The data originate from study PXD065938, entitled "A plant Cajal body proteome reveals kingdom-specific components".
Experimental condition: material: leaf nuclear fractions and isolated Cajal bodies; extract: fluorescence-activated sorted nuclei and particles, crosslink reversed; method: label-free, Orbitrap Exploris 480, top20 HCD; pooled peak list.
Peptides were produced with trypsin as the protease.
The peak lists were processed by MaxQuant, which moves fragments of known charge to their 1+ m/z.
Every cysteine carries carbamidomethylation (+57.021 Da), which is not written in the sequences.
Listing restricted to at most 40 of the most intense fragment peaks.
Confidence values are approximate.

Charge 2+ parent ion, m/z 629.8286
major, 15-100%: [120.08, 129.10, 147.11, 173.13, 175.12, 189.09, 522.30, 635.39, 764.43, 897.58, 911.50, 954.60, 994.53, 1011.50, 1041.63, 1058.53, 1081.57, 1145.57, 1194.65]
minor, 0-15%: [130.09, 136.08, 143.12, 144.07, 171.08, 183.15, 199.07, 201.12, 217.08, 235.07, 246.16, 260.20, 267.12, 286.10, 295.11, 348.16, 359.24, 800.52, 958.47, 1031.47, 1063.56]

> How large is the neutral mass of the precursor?
1257.643 Da, found by subtracting 1.00728 from the m/z and multiplying the difference by 2.

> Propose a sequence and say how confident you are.
LSMYEIYIAR - 0.99

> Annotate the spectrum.
mz,ion
136.08,Y immonium
173.13,a2
175.12,y1
201.12,b2
246.16,y2
359.24,y3
522.30,y4
635.39,y5
764.43,y6
1058.53,y8
1145.57,y9

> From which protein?
Pre-mRNA-splicing factor SYF1 (LOC104248341, A0A1U7YLM7, Nicotiana sylvestris), residues 659 to 668; the same sequence is also encoded elsewhere (other genes: 2).

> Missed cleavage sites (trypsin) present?
There are none.